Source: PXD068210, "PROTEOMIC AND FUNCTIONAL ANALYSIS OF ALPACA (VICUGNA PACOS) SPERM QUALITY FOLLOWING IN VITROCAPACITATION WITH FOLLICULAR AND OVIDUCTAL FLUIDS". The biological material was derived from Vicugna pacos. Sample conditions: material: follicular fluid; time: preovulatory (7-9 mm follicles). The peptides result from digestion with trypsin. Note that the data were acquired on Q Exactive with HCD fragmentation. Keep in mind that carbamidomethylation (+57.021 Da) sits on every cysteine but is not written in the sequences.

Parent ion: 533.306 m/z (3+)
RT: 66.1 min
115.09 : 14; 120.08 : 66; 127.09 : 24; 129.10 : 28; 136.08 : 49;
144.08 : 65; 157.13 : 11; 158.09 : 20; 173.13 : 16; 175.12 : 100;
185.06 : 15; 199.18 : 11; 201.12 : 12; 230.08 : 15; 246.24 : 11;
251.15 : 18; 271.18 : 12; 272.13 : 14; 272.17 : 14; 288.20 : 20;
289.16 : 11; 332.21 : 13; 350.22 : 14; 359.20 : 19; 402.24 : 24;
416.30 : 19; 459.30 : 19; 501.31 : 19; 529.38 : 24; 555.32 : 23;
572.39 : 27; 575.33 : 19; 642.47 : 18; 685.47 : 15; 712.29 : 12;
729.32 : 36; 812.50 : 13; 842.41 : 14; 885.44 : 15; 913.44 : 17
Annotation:
* 175.12 = y1 +R
* 288.20 = y2 +L
* 459.30 = y3 +K(carb)
* 572.39 = y4 +L
* 685.47 = y5 +L
* 230.08 = b2 +DN
* 729.32 = b6
* 913.44 = b8 +IA
* 158.09 = y1-NH3
* 271.18 = y2-NH3
* 712.29 = b6-NH3
* 885.44 = a8
Call: DNLDRDIALLK(carb)LR
Confidence: high, 85%
Elemental formula: C68H120N22O22
Calculated monoisotopic mass: 1596.8948 Da
Intensity explained: 34%
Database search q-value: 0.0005
Neutral mass: 1596.896 Da
Order not shown by the fragments: D1-N2, L3-D6, I7-A8